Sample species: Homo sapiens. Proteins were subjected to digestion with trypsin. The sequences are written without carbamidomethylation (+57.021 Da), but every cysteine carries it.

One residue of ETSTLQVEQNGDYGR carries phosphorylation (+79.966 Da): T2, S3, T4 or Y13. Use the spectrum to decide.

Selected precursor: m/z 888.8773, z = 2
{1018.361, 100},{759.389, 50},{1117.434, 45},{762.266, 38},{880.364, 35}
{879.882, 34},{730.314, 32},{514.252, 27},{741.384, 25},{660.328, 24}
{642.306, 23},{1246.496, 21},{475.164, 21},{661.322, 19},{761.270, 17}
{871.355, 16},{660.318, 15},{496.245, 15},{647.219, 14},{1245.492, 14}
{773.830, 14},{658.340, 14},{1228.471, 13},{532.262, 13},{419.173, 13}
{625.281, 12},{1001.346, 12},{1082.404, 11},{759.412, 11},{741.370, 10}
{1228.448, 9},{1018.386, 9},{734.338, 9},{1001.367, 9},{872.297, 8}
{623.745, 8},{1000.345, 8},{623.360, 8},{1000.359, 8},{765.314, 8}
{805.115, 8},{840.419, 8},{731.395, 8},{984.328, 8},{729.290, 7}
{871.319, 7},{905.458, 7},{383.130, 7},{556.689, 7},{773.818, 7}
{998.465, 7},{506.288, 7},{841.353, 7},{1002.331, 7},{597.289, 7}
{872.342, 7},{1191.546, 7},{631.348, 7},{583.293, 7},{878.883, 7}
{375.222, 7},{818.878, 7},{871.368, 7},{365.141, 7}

On the basis of b7 at 759.389, y8 at 1018.361 and y9 at 1117.434, the site that fits is Y13, not T4. When tested against b7 at 759.389, y8 at 1018.361 and y9 at 1117.434, the placement at Y13 holds and the placement at S3 does not. On the basis of b7 at 759.389, y8 at 1018.361 and y9 at 1117.434, the site that fits is Y13, not T2. The modification resides on Y13; written in full, ETSTLQVEQNGDY[Phospho]GR.

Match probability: 99%
Peak annotations:
- 419.173: b4
- 475.164: y3
- 514.252: b5-18
- 532.262: b5
- 642.306: b6-18
- 647.219: y5
- 660.318: b6
- 730.314: y12^2+
- 731.395: a7
- 741.384: b7-18
- 759.389: b7
- 761.270: y6
- 765.314: y13-17^2+
- 773.830: y13^2+
- 871.319: y7-18
- 872.297: y7-17
- 880.364: parent-17^2+
- 1000.359: y8-18
- 1001.346: y8-17
- 1001.367: y8-18 13C
- 1018.361: y8
- 1117.434: y9
- 1228.471: y10-17
- 1245.492: y10
- 1246.496: y10 13C